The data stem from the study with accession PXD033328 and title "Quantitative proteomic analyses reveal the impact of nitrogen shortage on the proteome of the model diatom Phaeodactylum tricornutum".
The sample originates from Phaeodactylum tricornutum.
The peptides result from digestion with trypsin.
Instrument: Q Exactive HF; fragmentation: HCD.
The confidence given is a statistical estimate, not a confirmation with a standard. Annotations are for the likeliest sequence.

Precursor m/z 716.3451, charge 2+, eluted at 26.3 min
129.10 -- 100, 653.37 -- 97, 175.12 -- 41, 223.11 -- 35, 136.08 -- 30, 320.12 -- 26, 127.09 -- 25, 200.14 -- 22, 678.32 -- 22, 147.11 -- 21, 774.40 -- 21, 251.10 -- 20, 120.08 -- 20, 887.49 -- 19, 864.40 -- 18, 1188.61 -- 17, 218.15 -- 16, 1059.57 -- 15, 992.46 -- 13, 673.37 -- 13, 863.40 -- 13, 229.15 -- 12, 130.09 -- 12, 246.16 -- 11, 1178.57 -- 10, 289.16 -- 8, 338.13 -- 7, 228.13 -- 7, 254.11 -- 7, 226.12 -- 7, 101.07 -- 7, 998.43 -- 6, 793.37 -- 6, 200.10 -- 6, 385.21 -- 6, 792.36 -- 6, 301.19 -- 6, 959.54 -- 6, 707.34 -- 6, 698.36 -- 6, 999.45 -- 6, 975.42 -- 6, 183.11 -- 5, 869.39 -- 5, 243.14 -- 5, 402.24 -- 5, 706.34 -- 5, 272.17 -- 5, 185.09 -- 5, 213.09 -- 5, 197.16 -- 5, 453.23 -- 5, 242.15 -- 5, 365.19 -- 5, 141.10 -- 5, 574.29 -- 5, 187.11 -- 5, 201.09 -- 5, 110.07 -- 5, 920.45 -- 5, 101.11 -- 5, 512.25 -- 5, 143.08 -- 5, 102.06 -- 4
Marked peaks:
mz,ion
147.11,y1 +K
218.15,y2 +A
365.19,y3 +M[Oxidation]
512.25,y4 +F
920.45,b7
129.10,y1-H2O
130.09,y1-NH3
200.14,y2-H2O
301.19,y3-CH4SO
101.11,a1
707.34,precursor-H2O++
101.07,Imm-Q
102.06,Imm-E
120.08,Imm-F
136.08,Imm-Y
What it could be: {"KLQEYEEFM[Oxidation]AK": 0.90}
Mods: oxidation on M9
Calculated mass: 1430.6752 Da
Precursor error: +0.3 ppm
Explained intensity: 30%